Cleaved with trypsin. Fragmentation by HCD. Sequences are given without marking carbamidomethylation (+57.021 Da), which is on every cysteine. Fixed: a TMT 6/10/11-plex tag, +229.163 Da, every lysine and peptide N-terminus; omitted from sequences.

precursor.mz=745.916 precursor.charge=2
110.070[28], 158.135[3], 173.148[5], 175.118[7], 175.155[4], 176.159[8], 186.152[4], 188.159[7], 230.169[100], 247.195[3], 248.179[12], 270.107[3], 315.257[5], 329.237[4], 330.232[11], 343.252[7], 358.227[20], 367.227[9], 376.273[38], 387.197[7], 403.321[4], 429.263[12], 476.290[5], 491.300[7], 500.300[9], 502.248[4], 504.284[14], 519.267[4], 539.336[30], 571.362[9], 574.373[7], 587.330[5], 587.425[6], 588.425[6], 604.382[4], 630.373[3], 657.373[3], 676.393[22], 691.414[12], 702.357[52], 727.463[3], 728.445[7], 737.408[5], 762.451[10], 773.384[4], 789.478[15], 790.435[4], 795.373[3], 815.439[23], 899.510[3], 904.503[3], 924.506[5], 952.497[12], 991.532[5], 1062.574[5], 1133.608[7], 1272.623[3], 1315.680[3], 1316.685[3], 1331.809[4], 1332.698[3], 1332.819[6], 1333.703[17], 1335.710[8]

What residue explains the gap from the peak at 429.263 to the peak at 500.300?
Observed 71.037, residue mass 71.037, matched to alanine (A).

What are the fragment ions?
imm. H at 110.070, cleaved tag at 230.169, a1 at 330.232, b1 at 358.227, y1 at 376.273, b2 at 429.263, b3 at 500.300, y2 at 539.336, b4 at 587.330, y3 at 676.393, b5 at 702.357, precursor-NH3(2+) at 737.408, y4 at 789.478, b6 at 815.439, y5 at 904.503, a7 at 924.506, b7 at 952.497, y6 at 991.532, y7 at 1062.574, y8 at 1133.608

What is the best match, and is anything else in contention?
1) QAASDIHYK (prob. 99%)

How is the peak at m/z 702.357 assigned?
Peak at m/z 702.357, assigned b5: the first 5 residues (QAASD), charge 1+.

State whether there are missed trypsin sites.
It has none.

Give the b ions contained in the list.
b1, b2, b3, b4, b5, b6 and b7.